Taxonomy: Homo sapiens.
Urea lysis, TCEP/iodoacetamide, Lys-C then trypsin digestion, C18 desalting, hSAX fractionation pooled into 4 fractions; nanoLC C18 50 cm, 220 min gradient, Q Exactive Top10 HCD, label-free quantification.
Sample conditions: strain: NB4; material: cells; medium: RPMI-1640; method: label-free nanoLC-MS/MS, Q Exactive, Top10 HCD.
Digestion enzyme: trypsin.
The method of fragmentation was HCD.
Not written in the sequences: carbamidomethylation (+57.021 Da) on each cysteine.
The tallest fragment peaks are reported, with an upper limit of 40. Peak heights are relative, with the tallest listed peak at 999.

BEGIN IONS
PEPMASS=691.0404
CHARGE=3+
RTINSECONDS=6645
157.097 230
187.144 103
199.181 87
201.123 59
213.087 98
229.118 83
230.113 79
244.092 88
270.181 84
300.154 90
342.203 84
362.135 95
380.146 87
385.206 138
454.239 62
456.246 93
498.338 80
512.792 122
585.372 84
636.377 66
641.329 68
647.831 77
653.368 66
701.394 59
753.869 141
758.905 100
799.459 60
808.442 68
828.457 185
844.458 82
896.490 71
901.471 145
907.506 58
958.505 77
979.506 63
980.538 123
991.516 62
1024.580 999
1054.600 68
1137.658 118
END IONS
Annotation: 828.457 [y7] | 1024.580 [y9 +PV] | 512.792 [y9++] | 1137.658 [y10 +I] | 701.394 [y12++ +TY] | 758.905 [y13++ +D] | 808.442 [y14++ +V] | 901.471 [y16++ +DA] | 157.097 [b1 +[+43.0058]-L] | 270.181 [b2 +L] | 385.206 [b3 +D] | 456.246 [b4 +A] | 201.123 [internal LD-CO] | 229.118 [internal LD] | 300.154 [internal LDA] | 362.135 [internal DTY-H2O] | 380.146 [internal DTY]
Peptide matches:
1. [+43.0058]-LLDAVDTYIPVPARDLEK (0.99)
PTMs: carbamylation on the N-terminus; Elemental formula: C93H151N23O30; Mass error: -0.2 ppm; Intensity explained: 60%; Bond coverage: 9 of 17; Observed mass: 2070.099 Da